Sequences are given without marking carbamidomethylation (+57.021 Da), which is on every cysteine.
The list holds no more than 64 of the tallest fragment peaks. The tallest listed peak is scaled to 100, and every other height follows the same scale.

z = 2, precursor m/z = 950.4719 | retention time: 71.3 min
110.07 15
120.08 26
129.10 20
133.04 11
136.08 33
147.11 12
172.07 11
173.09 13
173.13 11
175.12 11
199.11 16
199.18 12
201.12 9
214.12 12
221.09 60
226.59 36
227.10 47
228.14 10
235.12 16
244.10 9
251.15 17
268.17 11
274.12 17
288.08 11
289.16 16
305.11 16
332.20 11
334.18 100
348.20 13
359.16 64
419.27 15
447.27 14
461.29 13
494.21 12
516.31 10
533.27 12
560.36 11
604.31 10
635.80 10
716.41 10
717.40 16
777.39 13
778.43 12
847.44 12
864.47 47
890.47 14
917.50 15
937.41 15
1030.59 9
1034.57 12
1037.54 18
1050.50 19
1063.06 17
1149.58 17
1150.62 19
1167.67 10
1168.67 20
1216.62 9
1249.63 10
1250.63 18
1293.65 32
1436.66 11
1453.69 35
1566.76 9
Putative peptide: YGLLCGSDGLPHLIVNGD
Assignment confidence: 99%
Chemical formula: C83H130N22O27S
Explained intensity: 43%
Peptide ends: one end was not made by the enzyme
What each peak is: y3 305.11, y8 864.47, y10 1034.57, y11 1149.58, y13 1293.65, y14 1453.69, y15 1566.76, b2 221.09, b3 334.18, b4 447.27, b12++ 635.80, y3-NH3 288.08, y8-NH3 847.44, y14-NH3 1436.66, a4 419.27, internal GLP 268.17, internal LPH 348.20, internal LPHL 461.29, internal PHLIV 560.36, immonium H 110.07, immonium C(cam) 133.04, immonium Y 136.08

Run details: The origin of the sample is Arabidopsis thaliana. Peptides were produced with trypsin as the protease. Peptides were fragmented with HCD and the spectra were recorded on Orbitrap Exploris 240.